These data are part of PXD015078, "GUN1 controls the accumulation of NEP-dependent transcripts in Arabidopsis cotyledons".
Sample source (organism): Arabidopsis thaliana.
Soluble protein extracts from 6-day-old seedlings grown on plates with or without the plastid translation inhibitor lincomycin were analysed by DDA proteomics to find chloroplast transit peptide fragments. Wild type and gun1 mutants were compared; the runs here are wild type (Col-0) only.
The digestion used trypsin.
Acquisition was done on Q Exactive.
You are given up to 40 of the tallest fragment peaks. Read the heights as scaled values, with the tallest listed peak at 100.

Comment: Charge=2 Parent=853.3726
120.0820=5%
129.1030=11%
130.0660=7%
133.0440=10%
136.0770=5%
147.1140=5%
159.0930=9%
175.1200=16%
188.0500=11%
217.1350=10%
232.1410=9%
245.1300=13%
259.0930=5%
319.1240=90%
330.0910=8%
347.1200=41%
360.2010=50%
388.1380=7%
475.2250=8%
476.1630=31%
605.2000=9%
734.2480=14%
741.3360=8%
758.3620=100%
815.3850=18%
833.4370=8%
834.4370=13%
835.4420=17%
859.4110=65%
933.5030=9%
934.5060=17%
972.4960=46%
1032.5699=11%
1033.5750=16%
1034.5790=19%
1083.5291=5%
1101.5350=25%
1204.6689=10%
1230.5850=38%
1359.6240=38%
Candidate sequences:
1. C[Carbamidomethyl]WEEEITPWDQGR	very high
Elemental formula: C74H104N20O25S
Precursor mass error: +6.1 ppm
Explained peaks:
120.0820=5% ?
129.1030=11% ?
130.0660=7% ?
133.0440=10% a1
136.0770=5% ?
147.1140=5% ?
159.0930=9% imm. W
175.1200=16% y1
188.0500=11% ?
217.1350=10% ?
232.1410=9% y2
245.1300=13% ?
259.0930=5% int. EE
319.1240=90% a2
330.0910=8% ?
347.1200=41% b2
360.2010=50% y3
388.1380=7% int. EEE
475.2250=8% y4
476.1630=31% b3
605.2000=9% b4
734.2480=14% b5
741.3360=8% y6-NH3
758.3620=100% y6
815.3850=18% ?
833.4370=8% ?
834.4370=13% ?
835.4420=17% ?
859.4110=65% y7
933.5030=9% ?
934.5060=17% ?
972.4960=46% y8
1032.5699=11% ?
1033.5750=16% ?
1034.5790=19% ?
1083.5291=5% y9-H2O
1101.5350=25% y9
1204.6689=10% ?
1230.5850=38% y10
1359.6240=38% y11